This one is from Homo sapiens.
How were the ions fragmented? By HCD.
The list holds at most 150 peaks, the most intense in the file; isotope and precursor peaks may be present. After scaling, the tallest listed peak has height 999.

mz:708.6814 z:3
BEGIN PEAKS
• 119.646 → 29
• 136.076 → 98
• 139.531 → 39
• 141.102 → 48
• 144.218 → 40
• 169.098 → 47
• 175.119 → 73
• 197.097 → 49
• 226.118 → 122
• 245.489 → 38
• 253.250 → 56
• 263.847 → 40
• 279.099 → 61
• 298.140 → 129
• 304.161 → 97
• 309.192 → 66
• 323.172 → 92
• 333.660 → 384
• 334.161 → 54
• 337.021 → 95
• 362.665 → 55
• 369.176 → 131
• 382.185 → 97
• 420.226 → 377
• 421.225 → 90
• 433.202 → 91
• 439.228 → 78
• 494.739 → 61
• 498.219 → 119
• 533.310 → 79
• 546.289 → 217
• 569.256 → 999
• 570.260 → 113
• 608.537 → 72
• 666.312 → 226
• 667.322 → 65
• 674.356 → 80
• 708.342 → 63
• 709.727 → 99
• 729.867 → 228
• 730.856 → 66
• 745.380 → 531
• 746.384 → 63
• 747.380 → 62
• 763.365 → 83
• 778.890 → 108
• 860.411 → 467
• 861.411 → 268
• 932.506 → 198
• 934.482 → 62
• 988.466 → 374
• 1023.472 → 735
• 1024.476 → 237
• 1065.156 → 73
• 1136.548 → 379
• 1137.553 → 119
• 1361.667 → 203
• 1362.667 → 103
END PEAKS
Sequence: PAEAEAPPPQIYDAQLEER
Confidence in the match: confident
Other candidates: none found
Precursor mass error: +2.5 ppm
Bonds covered: 16 of 18
Protein match: Mitogen-activated protein kinase 9 (MAPK9, P45984)
Measured neutral mass: 2123.022 Da
Fragment ions:
- immonium Y, 136.076
- a2+, 141.102
- b2+, 169.098
- y1+, 175.119
- int. PQ, 226.118
- int. YD, 279.099
- b3+, 298.140
- y2+, 304.161
- int. PPQ, 323.172
- b4+, 369.176
- int. PPPQ, 420.226
- int. PPPQ M+1, 421.225
- y3+, 433.202
- b5+, 498.219
- int. PPPQI, 533.310
- y4+, 546.289
- b6+, 569.256
- b6+ M+1, 570.260
- b7+, 666.312
- y5+, 674.356
- y12++, 729.867
- y6+, 745.380
- y6+ M+1, 746.384
- b8+, 763.365
- b9+, 860.411
- b9+ M+1, 861.411
- b10+, 988.466
- y8+, 1023.472
- y8+ M+1, 1024.476
- y9+, 1136.548
- y9+ M+1, 1137.553
- y11+, 1361.667
- y11+ M+1, 1362.667